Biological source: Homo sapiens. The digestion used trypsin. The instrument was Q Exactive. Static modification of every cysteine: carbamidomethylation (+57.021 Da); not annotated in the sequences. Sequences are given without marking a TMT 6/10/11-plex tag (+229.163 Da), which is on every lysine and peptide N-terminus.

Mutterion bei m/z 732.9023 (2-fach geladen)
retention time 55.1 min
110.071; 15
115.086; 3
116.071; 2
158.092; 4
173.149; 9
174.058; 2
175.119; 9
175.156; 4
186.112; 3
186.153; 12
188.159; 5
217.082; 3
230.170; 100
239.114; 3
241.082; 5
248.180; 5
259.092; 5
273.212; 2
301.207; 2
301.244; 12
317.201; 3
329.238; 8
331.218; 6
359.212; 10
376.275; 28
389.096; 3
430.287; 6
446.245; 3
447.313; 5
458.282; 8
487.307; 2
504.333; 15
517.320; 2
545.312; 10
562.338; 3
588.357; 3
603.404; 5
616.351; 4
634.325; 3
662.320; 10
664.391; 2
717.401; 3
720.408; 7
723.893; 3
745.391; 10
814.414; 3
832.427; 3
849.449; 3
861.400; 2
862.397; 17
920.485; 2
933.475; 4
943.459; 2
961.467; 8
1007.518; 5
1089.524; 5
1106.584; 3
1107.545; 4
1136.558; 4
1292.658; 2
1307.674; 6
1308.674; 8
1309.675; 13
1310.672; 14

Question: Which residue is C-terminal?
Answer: Lysine, i.e. K.

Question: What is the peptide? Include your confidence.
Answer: VESAQ(deam)SEQK, probability 0.99

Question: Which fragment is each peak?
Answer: y1 +K at 376.28; y2 +Q at 504.33; y4 +SE at 720.41; y5 +Q(deam) at 849.45; y6 +A at 920.49; y7 +S at 1007.52; y8 +E at 1136.56; b1 +V at 329.24; b2 +E at 458.28; b3 +S at 545.31; b4 +A at 616.35; b5 +Q(deam) at 745.39; b6 +S at 832.43; b7 +E at 961.47; b8 +Q at 1089.52; y2-NH3 at 487.31; b6-H2O at 814.41; b7-H2O at 943.46; a1 at 301.24; a2 at 430.29; a3 at 517.32; a4 at 588.36; a5 at 717.40; a7 at 933.48; parent-H2O^2+ at 723.89; tag ion at 230.17

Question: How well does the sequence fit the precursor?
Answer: Computed m/z 732.9009, giving +1.9 ppm error.

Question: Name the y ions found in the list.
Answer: y1, y2, y4, y5, y6, y7 and y8.

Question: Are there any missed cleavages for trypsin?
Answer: It has none.